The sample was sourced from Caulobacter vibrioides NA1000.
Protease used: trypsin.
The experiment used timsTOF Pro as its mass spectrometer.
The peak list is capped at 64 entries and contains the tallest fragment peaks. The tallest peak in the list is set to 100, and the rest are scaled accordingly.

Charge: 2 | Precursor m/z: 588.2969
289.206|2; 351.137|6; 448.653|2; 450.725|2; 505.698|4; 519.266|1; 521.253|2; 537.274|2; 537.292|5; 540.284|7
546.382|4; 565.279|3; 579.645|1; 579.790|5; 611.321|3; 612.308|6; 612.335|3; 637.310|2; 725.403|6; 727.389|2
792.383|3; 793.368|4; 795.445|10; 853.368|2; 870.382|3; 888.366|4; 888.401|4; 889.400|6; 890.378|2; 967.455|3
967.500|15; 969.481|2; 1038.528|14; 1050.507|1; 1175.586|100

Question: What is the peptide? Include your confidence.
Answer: HAGDAIAHDLR
Estimated probability: 99%
Lower-ranked matches: n/a

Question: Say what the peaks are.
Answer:
* 540.284 = y4
* 611.321 = y5
* 795.445 = y7
* 967.500 = y9
* 1038.528 = y10
* 565.279 = b6
* 888.401 = b9
* 870.382 = b9-H2O
* 537.274 = a6
* 579.790 = prec-NH3 2+
* 1175.586 = prec

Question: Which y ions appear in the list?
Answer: y4, y5, y7, y9 and y10.